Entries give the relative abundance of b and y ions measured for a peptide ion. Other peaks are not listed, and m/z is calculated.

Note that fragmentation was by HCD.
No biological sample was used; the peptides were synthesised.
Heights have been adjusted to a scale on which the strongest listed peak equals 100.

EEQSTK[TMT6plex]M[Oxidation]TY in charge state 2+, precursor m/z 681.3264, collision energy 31
182.081 : 17 = y1
259.092 : 21 = b2
283.129 : 23 = y2
430.164 : 20 = y3
552.284 : 24 = y7++
787.422 : 55 = y4
888.470 : 62 = y5
932.489 : 44 = b6
975.502 : 100 = y6
1103.560 : 17 = y7

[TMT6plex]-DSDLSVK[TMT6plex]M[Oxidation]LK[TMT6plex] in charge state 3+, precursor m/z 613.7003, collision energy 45
345.197 : 56 = b1
376.276 : 60 = y1
432.229 : 11 = b2
489.360 : 22 = y2
547.256 : 100 = b3
602.353 : 20 = b7++
660.340 : 20 = b4
747.372 : 32 = b5
846.441 : 15 = b6

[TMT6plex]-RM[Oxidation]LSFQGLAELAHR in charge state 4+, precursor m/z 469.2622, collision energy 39
156.593 : 7 = y2++
175.119 : 45 = y1
192.111 : 5 = y3++
193.639 : 2 = b1++
248.653 : 8 = y4++
312.178 : 22 = y2
348.693 : 2 = y6++
367.215 : 9 = b4++
383.215 : 58 = y3
386.271 : 3 = b1
405.235 : 2 = y7++
440.749 : 19 = b5++
496.299 : 50 = y4
504.779 : 35 = b6++
533.289 : 100 = b7++
589.831 : 26 = b8++
625.342 : 46 = y5
689.871 : 8 = b10++
696.379 : 29 = y6
809.463 : 1 = y7
866.484 : 2 = y8
880.491 : 2 = b5
1065.571 : 3 = b7

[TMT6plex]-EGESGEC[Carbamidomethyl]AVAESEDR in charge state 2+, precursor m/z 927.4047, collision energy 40
175.119 : 100 = y1
290.146 : 42 = y2
359.213 : 34 = b1
416.234 : 16 = b2
419.188 : 5 = y3
506.221 : 42 = y4
545.277 : 37 = b3
632.309 : 20 = b4
635.263 : 7 = y5
689.330 : 17 = b5
706.300 : 15 = y6
805.369 : 8 = y7
818.373 : 38 = b6
876.406 : 10 = y8
978.404 : 34 = b7
1036.436 : 15 = y9
1049.441 : 38 = b8
1148.509 : 14 = b9
1165.479 : 3 = y10
1219.546 : 6 = b10
1222.500 : 8 = y11
1309.532 : 13 = y12
1348.589 : 4 = b11
1438.575 : 2 = y13
1495.597 : 13 = y14

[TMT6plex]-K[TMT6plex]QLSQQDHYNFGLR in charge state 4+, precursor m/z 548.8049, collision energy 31
175.119 : 22 = y1
288.203 : 4 = y2
294.218 : 4 = b1++
345.224 : 6 = y3
358.247 : 4 = b2++
385.203 : 1 = y6++
414.789 : 10 = b3++
453.733 : 18 = y7++
458.305 : 10 = b4++
475.273 : 44 = b8+++
492.293 : 15 = y4
511.246 : 3 = y8++
522.334 : 15 = b5++
529.628 : 11 = b9+++
535.930 : 3 = y13+++
567.642 : 19 = b10+++
586.364 : 14 = b6++
606.336 : 50 = y5
616.665 : 6 = b11+++
635.672 : 12 = b12+++
643.877 : 100 = b7++
673.367 : 10 = b13+++
682.821 : 3 = y11++
712.407 : 18 = b8++
769.399 : 50 = y6
906.458 : 7 = y7
1021.485 : 6 = y8

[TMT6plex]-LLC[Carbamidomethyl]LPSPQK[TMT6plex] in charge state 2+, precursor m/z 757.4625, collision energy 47
343.254 : 100 = b1
376.276 : 42 = y1
456.338 : 52 = b2
504.334 : 9 = y2
601.387 : 41 = y3
616.369 : 42 = b3
688.419 : 9 = y4
729.453 : 8 = b4
785.472 : 12 = y5
898.556 : 1 = y6

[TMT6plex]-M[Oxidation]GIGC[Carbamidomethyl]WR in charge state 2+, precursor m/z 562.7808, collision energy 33
175.119 : 100 = y1
361.198 : 16 = y2
377.206 : 25 = b1
434.227 : 9 = b2
521.229 : 4 = y3
547.311 : 27 = b3
578.250 : 23 = y4
604.333 : 19 = b4
691.334 : 8 = y5
748.356 : 60 = y6
764.363 : 36 = b5

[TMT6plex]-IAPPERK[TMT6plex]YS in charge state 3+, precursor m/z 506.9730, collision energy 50
343.254 : 56 = b1
391.740 : 3 = y4++
414.291 : 100 = b2
447.274 : 2 = b6++
504.787 : 2 = y6++
511.344 : 3 = b3
553.314 : 7 = y7++
588.832 : 2 = y8++
626.371 : 8 = y3
737.440 : 2 = b5
893.541 : 1 = b6
1008.568 : 2 = y6
1105.620 : 2 = y7
1176.657 : 1 = y8

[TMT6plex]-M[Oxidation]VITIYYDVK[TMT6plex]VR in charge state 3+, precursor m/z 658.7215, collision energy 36
175.119 : 41 = y1
274.187 : 4 = y2
316.226 : 4 = y3++
365.760 : 100 = y4++
377.206 : 7 = b1
423.274 : 7 = y5++
476.274 : 7 = b2
504.806 : 6 = y6++
586.337 : 10 = y7++
589.358 : 7 = b3
642.879 : 13 = y8++
690.406 : 16 = b4
693.403 : 12 = y9++
730.514 : 14 = y4
749.945 : 16 = y10++
799.479 : 20 = y11++
803.490 : 10 = b5
845.541 : 14 = y5
850.989 : 3 = b10++
900.523 : 5 = b11++
966.553 : 4 = b6
1008.604 : 20 = y6
1171.667 : 27 = y7
1244.643 : 3 = b8
1284.751 : 10 = y8
1385.799 : 14 = y9
1498.883 : 4 = y10

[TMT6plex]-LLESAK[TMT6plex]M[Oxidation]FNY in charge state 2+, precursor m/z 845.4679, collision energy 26
343.254 : 38 = b1
456.338 : 29 = b2
550.858 : 25 = b6++
585.381 : 46 = b3
624.375 : 20 = b7++
672.413 : 10 = b4
697.910 : 39 = b8++
743.450 : 13 = b5
754.931 : 100 = b9++
947.486 : 10 = y5
1018.523 : 8 = y6
1100.708 : 7 = b6
1105.555 : 29 = y7
1234.598 : 23 = y8
1347.682 : 38 = y9

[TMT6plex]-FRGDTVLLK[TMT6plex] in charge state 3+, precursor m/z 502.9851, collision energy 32
245.184 : 1 = y2++
267.173 : 4 = b2++
301.726 : 1 = y3++
353.198 : 100 = b4++
376.276 : 31 = y1
403.722 : 12 = b5++
453.256 : 11 = b6++
489.360 : 38 = y2
509.798 : 23 = b7++
566.340 : 8 = b8++
602.444 : 20 = y3
701.512 : 5 = y4
705.388 : 2 = b4
802.560 : 23 = y5
806.436 : 1 = b5
905.504 : 3 = b6
974.608 : 1 = y7
1018.588 : 3 = b7
1131.672 : 1 = b8

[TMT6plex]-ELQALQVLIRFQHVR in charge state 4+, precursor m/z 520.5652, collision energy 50
175.119 : 55 = y1
274.187 : 6 = y2
359.213 : 96 = b1
411.246 : 9 = y3
472.297 : 74 = b2
478.283 : 4 = y7++
534.825 : 7 = y8++
539.305 : 6 = y4
584.359 : 7 = y9++
600.355 : 100 = b3
648.388 : 5 = y10++
671.393 : 35 = b4
686.373 : 18 = y5
740.449 : 3 = y12++
784.477 : 4 = b5
912.535 : 3 = b6